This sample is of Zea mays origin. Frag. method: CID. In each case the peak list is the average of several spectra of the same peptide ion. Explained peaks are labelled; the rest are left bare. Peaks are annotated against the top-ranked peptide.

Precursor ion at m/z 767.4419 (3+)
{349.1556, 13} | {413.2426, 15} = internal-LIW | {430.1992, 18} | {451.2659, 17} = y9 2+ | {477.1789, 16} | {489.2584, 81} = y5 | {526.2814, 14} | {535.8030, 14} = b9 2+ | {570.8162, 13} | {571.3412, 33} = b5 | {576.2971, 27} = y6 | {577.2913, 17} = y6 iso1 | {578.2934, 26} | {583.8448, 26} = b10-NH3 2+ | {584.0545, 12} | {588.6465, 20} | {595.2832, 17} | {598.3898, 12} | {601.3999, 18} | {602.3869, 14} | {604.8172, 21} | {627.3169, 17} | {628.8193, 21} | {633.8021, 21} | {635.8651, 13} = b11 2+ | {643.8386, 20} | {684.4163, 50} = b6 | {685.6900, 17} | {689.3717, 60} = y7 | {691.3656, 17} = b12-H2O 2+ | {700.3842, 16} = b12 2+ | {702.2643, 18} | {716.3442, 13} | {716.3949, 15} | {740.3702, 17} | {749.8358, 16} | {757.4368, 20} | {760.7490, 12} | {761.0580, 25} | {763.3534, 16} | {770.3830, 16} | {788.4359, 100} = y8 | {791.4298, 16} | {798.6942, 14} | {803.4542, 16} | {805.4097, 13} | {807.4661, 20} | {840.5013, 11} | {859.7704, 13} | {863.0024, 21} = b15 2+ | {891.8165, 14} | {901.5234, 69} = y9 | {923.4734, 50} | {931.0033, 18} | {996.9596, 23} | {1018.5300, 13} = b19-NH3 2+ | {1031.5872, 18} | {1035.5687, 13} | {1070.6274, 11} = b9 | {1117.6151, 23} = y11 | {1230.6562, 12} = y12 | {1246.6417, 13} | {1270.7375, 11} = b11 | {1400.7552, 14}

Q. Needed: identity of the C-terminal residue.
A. It is lysine (K).

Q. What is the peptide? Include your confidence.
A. SKELLIWVTISEIVLSPSGTK
Assignment confidence: 0.99

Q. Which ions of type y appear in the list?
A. y5, y6, y7, y8, y9, y11 and y12.

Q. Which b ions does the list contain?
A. b5, b6, b9, b11, b12 and b15.

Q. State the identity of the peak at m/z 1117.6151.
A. The peak at m/z 1117.6151 is assigned to y11, which represents the last 11 residues (SEIVLSPSGTK), charge 1+.